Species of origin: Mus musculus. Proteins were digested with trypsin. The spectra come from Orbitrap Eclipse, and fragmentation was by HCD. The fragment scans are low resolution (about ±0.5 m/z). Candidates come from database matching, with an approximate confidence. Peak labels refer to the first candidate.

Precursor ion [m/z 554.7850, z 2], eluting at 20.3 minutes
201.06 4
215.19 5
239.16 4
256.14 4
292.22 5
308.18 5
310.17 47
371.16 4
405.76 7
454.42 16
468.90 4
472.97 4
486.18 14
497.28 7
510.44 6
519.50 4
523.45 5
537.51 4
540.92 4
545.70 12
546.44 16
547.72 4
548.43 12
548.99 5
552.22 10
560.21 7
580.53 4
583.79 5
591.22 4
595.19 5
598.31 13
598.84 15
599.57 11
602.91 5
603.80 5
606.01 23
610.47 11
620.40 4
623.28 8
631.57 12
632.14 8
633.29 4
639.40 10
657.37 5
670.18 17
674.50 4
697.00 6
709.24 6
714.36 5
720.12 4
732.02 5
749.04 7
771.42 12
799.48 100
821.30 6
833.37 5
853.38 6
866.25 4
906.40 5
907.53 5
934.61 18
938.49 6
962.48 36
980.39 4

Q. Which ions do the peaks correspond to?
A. 310.17 y2 +YK, 623.28 y5 +IAE, 853.38 y7 +DD, 256.14 b2 +VR, 371.16 b3 +D, 486.18 b4 +D, 670.18 b6 +IA, 799.48 b7 +E, 962.48 b8 +Y, 292.22 y2-H2O, 239.16 b2-NH3, 771.42 a7, 545.70 precursor-H2O^2

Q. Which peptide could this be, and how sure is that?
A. {"VRDDIAEYK": "near certain"}

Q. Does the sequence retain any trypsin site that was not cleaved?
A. 1 (after R2).

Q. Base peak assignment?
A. Ion b7 is the peak at m/z 799.48: the first 7 residues (VRDDIAE), charge 1+.

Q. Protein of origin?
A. Bystin (Bysl, O54825), residues 257 to 265.